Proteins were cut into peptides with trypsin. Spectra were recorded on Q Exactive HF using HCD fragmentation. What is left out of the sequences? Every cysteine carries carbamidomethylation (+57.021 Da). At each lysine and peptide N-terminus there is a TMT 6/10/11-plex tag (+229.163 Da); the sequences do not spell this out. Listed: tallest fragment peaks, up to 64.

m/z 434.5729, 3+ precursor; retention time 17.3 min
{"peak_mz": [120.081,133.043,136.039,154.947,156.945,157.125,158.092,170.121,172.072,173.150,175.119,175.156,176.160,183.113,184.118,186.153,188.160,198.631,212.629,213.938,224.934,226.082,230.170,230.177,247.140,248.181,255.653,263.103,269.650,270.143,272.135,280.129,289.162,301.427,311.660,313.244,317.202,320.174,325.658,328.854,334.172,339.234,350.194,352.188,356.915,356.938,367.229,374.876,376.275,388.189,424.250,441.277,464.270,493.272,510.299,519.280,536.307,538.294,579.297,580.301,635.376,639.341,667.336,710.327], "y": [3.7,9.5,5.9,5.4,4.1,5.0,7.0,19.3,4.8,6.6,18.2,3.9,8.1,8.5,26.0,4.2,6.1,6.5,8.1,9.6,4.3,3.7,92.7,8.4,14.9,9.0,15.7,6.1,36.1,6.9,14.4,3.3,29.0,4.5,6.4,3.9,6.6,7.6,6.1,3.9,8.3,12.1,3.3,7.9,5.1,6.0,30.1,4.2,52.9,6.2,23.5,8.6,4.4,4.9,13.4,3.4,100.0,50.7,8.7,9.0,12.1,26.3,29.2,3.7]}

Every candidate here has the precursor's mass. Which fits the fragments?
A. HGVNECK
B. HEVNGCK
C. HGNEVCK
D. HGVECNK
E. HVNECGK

Option C. b and y ions matched to peaks: 6 for A, 4 for B, 11 for C, 5 for D and 3 for E.

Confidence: 99%
Peak labels:
- 133.04: immonium C(cam)
- 172.07: int GN
- 184.12: b(1)++
- 212.63: b(2)++
- 230.17: tag ion
- 269.65: b(3)++
- 325.66: b(4)-NH3++
- 334.17: b(4)++
- 339.23: a(1)
- 367.23: b(1)
- 376.28: y(1)
- 424.25: b(2)
- 510.30: a(3)
- 519.28: y(2)-NH3
- 536.31: y(2)
- 538.29: b(3)
- 635.38: y(3)
- 639.34: a(4)
- 667.34: b(4)